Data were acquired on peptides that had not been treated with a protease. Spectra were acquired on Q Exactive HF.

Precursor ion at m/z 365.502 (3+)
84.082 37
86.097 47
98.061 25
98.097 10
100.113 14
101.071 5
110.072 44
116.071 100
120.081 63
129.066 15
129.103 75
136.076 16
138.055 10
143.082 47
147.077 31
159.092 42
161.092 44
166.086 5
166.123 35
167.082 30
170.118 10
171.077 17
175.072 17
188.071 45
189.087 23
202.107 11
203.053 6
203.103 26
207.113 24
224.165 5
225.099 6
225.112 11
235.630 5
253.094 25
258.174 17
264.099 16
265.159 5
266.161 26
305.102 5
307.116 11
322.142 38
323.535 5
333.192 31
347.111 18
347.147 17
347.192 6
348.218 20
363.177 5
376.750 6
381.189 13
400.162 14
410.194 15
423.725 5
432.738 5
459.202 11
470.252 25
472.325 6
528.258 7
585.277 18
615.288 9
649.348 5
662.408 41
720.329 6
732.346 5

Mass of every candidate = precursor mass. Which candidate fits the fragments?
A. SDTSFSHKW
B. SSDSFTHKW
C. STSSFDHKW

The answer is C, STSSFDHKW. Matched fragment ions of the b and y series: 3 for A, 4 for B and 7 for C.

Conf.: firm
Explained peaks: imm K-NH3 at 84.082; imm H at 110.072; imm F at 120.081; imm W at 159.092; a2+ at 161.092; b2-H2O+ at 171.077; b2+ at 189.087; y3++ at 235.630; internal SSF at 322.142; y2+ at 333.192; internal DHK at 381.189; internal FDH at 400.162; y6++ at 410.194; y3+ at 470.252; internal FDHK at 528.258; y4+ at 585.277; y5+ at 732.346